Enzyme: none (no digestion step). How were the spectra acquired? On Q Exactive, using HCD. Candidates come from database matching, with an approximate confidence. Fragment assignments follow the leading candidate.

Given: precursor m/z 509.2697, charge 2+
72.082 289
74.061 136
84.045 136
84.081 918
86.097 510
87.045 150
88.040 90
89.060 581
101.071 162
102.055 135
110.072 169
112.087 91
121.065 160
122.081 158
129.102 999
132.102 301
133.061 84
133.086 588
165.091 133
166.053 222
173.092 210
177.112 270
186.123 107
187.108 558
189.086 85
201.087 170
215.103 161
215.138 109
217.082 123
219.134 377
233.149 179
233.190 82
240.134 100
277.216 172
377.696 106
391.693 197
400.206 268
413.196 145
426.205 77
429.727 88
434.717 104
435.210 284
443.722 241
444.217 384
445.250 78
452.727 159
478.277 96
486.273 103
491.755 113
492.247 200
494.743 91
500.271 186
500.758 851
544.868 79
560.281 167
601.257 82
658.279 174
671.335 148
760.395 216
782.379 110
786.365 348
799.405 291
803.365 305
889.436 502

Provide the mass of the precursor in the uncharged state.
Computed: 1016.525 Da. Method: (m/z − 1.00728) × 2.

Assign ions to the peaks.
132.10 [y1], 219.13 [y2], 760.40 [y7], 889.44 [y8], 799.41 [b7], 400.21 [b7^2+], 443.72 [b8^2+], 240.13 [b2-18], 782.38 [b7-17], 391.69 [b7-17^2+], 434.72 [b8-18^2+], 435.21 [b8-17^2+], 500.76 [p-17^2+], 84.05 [imm. E-18], 84.08 [imm. K-17], 86.10 [imm. L/I], 88.04 [imm. D], 101.07 [imm. Q], 102.06 [imm. E], 112.09 [imm. R-17]

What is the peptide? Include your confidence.
KEDRAAQSL, 99%

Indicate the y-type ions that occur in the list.
y1, y2, y7 and y8.